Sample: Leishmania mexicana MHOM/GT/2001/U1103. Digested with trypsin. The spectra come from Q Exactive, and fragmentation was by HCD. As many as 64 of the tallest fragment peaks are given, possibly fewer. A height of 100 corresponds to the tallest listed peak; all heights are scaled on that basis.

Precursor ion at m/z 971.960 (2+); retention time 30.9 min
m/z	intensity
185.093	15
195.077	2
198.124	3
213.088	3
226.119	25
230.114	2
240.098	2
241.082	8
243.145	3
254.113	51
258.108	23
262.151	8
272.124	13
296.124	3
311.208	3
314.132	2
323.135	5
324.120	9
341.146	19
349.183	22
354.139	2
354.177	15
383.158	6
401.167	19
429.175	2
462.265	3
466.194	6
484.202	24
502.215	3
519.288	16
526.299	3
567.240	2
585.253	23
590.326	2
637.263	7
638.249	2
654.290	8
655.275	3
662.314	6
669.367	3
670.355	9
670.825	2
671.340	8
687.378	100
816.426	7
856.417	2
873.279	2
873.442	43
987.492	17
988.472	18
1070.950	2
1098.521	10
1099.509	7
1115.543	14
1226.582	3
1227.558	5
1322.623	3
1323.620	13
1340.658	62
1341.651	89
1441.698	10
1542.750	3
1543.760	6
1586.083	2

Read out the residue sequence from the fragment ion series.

The precursor's neutral mass is 1941.905 Da, given m/z 971.960 and charge 2+.

The y series is read from the C-terminus and starts from water plus a proton (19.018):
y2 262.151: +243.133 = a gap, perhaps D + K, or R + S
y3 349.183: +87.032 = S
y4 462.265: +113.082 = L/I
y5 519.288: +57.023 = G
y6 590.326: +71.038 = A
y7 687.378: +97.052 = P
y8 816.426: +129.048 = E
y9 873.442: +57.016 = G
y10 987.492: +114.050 = N
y11 1115.543: +128.051 = Q
y13 1340.658: +225.115 = a gap, perhaps P + Q
y14 1441.698: +101.040 = T
y15 1542.750: +101.052 = T
Interval from the last y ion to the full peptide (MH+): 400.16 = residues left unassigned

b ions in order from the N-terminus, measured from a proton (1.007):
b2 272.124: +271.117 = a gap, perhaps D + R
b3 401.167: +129.043 = E
b4 502.215: +101.048 = T

Together the steps give [gap 271.117]ETT[gap 225.115]QNGEPAGLS[gap 243.133], with each open stretch written as its mass. Any L could be I.

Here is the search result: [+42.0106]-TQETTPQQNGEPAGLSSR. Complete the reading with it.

271.117: [+42.0106]-TQ, 271.117 by calculation
225.115: PQ, 225.111 by calculation
243.133: SR, 243.133 by calculation
Whole peptide: calculated 1941.903 Da, measured 1941.905.

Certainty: 99%
Annotated peaks:
| m/z | ion |
|---|---|
| 687.378 | y7 |
| 1341.651 | y13 iso1 |
| 1340.658 | y13 |
| 254.113 | b2-H2O |
| 873.442 | y9 |
| 226.119 | int PQ |
| 484.202 | b4-H2O |
| 585.253 | b5-H2O |
| 258.108 | int QE |
| 349.183 | y3 |
| 401.167 | b3 |
| 987.492 | y10 |
| 519.288 | y5 |
| 354.177 | int PQQ |
| 1115.543 | y11 |
| 1323.620 | y13-NH3 |
| 272.124 | b2 |
| 1098.521 | y11-NH3 |
| 1441.698 | y14 |
| 670.355 | y7-NH3 |
| 262.151 | y2 |
| 816.426 | y8 |
| 662.314 | y13-NH3²⁺ |
| 1543.760 | y15 iso1 |
| 383.158 | b3-H2O |
| 1542.750 | y15 |
| 198.124 | int PQ-CO |
| 669.367 | y7-H2O |
| 462.265 | y4 |
| 1226.582 | y12-NH3 |
| 502.215 | b4 |
| 240.098 | int QE-H2O |
| 856.417 | y9-NH3 |
| 670.825 | y13²⁺ |
| 230.114 | int QE-CO |
| 429.175 | int QNGE |
| 590.326 | y6 |